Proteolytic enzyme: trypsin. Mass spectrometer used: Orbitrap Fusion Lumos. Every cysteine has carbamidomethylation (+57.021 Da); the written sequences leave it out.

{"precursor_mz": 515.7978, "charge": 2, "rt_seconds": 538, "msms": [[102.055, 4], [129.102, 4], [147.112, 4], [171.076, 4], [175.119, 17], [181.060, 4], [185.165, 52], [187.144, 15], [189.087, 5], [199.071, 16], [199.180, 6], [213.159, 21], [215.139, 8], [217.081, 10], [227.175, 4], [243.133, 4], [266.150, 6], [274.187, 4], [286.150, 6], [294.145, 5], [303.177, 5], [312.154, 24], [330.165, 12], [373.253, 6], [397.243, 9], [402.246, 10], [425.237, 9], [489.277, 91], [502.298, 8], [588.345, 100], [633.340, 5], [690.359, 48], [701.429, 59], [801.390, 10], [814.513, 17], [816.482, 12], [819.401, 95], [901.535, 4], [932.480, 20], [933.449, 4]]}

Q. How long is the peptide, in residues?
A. 9 residues.

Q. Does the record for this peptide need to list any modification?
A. None.

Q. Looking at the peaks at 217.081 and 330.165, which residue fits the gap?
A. Subtraction gives 113.084, which matches the residue mass of leucine or isoleucine (L/I) (113.084).

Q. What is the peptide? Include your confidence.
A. ESLLVSVQR
Match probability: 0.99
Competing matches: -

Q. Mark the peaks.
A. 102.055 a1, 175.119 y1, 185.165 int. LV-CO, 189.087 a2, 199.071 b2-H2O, 199.180 int. LL-CO, 213.159 int. LV, 217.081 b2, 227.175 int. LL, 286.150 y2-NH3, 303.177 y2, 312.154 b3-H2O, 330.165 b3, 402.246 y3, 425.237 b4-H2O, 489.277 y4, 588.345 y5, 701.429 y6, 814.513 y7

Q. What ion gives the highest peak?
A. m/z 588.345 is labelled y5, which refers to the last 5 residues (VSVQR), charge 1+.

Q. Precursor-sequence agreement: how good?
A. Error in ppm: -0.8 (calculated m/z 515.7982).

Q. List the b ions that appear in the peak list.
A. b2 and b3.